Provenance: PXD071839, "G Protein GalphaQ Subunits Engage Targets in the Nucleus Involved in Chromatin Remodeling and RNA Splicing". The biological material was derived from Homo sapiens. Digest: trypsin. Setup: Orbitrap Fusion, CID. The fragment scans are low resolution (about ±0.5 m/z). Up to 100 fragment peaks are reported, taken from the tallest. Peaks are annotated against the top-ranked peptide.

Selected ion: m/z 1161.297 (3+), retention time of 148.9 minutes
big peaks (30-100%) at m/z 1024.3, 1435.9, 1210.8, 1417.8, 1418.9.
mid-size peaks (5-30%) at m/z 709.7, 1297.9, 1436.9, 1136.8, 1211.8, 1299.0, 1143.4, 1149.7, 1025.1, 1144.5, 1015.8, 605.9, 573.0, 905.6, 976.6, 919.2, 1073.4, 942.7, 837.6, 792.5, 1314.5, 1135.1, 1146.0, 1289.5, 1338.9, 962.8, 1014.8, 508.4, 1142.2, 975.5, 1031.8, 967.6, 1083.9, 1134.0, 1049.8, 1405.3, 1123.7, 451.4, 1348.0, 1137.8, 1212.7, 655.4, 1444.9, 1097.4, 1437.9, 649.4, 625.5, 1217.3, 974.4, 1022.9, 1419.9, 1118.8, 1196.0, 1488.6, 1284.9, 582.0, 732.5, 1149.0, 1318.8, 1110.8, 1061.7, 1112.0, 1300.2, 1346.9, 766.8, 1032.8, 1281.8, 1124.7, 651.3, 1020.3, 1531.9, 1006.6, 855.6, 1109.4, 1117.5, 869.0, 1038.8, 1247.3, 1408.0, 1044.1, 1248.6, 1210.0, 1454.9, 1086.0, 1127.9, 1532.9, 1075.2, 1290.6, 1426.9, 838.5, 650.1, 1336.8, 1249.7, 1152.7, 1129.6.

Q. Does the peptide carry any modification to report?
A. Yes. What should be reported: a TMTpro tag on the N-terminus and a TMTpro tag on K29.

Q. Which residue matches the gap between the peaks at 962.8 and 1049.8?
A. The residue matching the gap of 87.0 is serine (S), residue mass 87.0.

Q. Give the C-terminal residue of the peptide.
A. Lysine (K).

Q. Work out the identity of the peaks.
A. 451.4 (y1) | 508.4 (y2) | 605.9 (y9^2+) | 655.4 (y3) | 792.5 (b5) | 837.6 (y5-H2O) | 838.5 (y5-H2O iso1) | 855.6 (y5) | 905.6 (b6) | 919.2 (y15^2+) | 942.7 (y6) | 962.8 (b7) | 975.5 (y16^2+) | 1024.3 (y17^2+) | 1031.8 (b8-H2O) | 1032.8 (b8-H2O iso1) | 1049.8 (b8) | 1136.8 (b20^2+) | 1210.8 (y9) | 1211.8 (y9 iso1) | 1217.3 (y21^2+) | 1289.5 (y23^2+) | 1297.9 (y10) | 1299.0 (y10 iso1) | 1314.5 (b24^2+) | 1318.8 (b11-H2O) | 1405.3 (b26-H2O^2+) | 1417.8 (b12-H2O) | 1418.9 (b12-H2O iso1) | 1426.9 (y11-H2O) | 1435.9 (b12) | 1436.9 (b12 iso1) | 1444.9 (y11) | 1531.9 (y12)

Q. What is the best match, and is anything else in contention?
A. (+304.21)-VDSSVLGSLSSVPLTGFSFSPGNSSLFGK(+304.21) (0.99)

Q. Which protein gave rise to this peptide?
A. Nuclear pore complex protein Nup50 (NUP50, Q9UKX7), residues 277 to 305.

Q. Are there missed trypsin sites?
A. The peptide contains none.

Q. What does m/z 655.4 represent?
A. The peak at m/z 655.4 comes from y3, that is, the last 3 residues (FGK), charge 1+.